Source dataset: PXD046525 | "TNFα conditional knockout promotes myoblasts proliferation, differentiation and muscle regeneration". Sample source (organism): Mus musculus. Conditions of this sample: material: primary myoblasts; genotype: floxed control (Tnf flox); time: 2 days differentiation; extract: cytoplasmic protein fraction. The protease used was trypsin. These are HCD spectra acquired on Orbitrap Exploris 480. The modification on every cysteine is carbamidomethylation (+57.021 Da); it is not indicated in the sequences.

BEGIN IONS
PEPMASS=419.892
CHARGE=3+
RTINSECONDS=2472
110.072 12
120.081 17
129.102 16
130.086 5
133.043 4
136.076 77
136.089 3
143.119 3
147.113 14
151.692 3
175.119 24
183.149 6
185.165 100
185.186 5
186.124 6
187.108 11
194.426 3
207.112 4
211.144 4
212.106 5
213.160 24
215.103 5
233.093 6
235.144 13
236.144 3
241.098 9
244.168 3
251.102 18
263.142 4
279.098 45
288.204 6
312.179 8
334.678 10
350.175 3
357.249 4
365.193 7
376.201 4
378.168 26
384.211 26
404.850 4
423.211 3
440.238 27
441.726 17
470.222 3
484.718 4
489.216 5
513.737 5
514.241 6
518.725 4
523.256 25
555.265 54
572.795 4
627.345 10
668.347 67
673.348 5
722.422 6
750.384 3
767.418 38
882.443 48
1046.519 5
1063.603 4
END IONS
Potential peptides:
1. LVYDVLDQHR - high
Modifications: none; Intensity explained: 78%; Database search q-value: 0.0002; Residues the ladder does not order: none
Assigned peaks: 110.07 [imm H], 136.08 [imm Y], 175.12 [y1], 185.17 [a2], 187.11 [internal DV-CO], 212.11 [y3-NH3²⁺], 213.16 [b2], 215.10 [internal DV], 235.14 [internal VY-CO], 251.10 [internal YD-CO], 263.14 [internal VY], 279.10 [internal YD], 312.18 [y2], 334.68 [y5²⁺], 378.17 [internal VYD], 384.21 [y6²⁺], 423.21 [y3-NH3], 440.24 [y3], 441.73 [y7²⁺], 523.26 [y8²⁺], 555.27 [y4], 572.80 [y9²⁺], 668.35 [y5], 750.38 [y6-NH3], 767.42 [y6], 882.44 [y7]